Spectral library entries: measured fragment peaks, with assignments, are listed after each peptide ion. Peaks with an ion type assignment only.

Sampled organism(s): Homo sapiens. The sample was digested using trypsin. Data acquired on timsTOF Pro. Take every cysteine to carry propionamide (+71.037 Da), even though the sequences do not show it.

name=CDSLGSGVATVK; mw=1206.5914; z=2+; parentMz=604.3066
290.084(17) b2
347.231(9) y3
359.104(15) b3-H2O
377.112(35) b3
400.263(4) y4-H2O
418.264(6) y4
574.357(18) y6
661.390(23) y7
700.401(5) y8-H2O
718.410(100) y8
831.489(36) y9
901.514(7) y10-NH3
918.520(38) y10
1033.546(16) y11
Assignment confidence: secure, 99%